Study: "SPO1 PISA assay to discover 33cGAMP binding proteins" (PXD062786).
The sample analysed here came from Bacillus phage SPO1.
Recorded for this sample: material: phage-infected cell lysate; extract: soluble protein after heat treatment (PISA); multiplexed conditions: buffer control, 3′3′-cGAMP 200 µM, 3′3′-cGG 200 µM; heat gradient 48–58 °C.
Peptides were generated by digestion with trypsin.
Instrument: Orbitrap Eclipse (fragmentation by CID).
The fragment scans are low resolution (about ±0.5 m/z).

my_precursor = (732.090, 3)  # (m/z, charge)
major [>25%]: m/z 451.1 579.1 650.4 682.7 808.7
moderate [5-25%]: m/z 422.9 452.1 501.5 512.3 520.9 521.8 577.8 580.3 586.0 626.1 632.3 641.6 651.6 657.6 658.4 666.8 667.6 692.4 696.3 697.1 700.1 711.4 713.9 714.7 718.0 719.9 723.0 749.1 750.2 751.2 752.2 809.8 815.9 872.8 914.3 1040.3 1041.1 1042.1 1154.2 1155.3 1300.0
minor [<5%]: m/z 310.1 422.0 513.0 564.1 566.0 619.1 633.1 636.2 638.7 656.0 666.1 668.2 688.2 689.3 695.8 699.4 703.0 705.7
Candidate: (tmtpro)-DIQIEVADSGIGIQK(tmtpro) (0.90)
Calculated mass: 2193.2502 Da
Share of listed intensity explained: 30%
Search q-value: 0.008
Residues whose order the peaks leave open: D1-G10
Matched peaks: 451.1: y(1), 452.1: y(1) iso1, 579.1: y(2), 657.6: b(10)-H2O^2, 666.8: b(10)^2, 692.4: y(3), 714.7: b(11)-H2O^2 or b(11)-NH3^2, 723.0: b(11)^2, 749.1: y(4), 752.2: b(12)^2, 808.7: b(13)^2, 872.8: b(14)^2